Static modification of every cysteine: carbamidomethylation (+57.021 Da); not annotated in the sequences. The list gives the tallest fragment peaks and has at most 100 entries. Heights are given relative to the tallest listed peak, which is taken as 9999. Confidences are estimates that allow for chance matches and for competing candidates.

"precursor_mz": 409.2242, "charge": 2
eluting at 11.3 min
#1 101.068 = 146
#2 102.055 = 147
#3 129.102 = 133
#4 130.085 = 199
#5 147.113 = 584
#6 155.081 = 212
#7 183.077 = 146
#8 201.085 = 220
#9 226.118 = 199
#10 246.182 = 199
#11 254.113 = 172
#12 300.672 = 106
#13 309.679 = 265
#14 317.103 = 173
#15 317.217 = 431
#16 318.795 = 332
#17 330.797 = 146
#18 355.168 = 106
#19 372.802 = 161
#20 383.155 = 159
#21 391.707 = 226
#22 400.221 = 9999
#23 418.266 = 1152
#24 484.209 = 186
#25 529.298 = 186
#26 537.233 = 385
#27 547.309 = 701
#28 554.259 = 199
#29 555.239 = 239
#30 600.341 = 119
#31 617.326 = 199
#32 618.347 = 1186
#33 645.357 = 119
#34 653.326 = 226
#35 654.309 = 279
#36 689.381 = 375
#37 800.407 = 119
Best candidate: QAAETAVK
Confidence: confident, 99%
Runners-up: n/a
Molecular formula: C34H60N10O13
Share of listed intensity explained: 87%
Protein match: Pyrophosphate--fructose 6-phosphate 1-phosphotransferase subunit beta (PFP-BETA, A0A2R6QCT0)
Residues: 181-188
Measured neutral mass: 816.434 Da
Fragment annotation: immonium E 102.055 | y1-H2O 129.102 | y1-NH3 130.085 | y1 147.113 | b2-NH3 183.077 | int AE 201.085 | y2 246.182 | b3-NH3 254.113 | y6-H2O²⁺ 300.672 | y6²⁺ 309.679 | y3 317.217 | b4-NH3 383.155 | prec-H2O²⁺ 400.221 | y4 418.266 | b5-NH3 484.209 | y5-H2O 529.298 | y5 547.309 | b6-H2O 554.259 | b6-NH3 555.239 | y6-H2O 600.341 | y6 618.347 | b7-H2O 653.326 | b7-NH3 654.309 | y7 689.381

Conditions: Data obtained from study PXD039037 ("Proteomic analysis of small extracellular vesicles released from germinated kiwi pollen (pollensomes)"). The sample was prepared from Actinidia chinensis. Sample details: material: extracellular vesicles from pollen; treatment: germinated pollen; medium: germination medium (10% sucrose, boric acid, calcium nitrate). The protein sample was treated with trypsin for digestion. Run on TripleTOF 6600.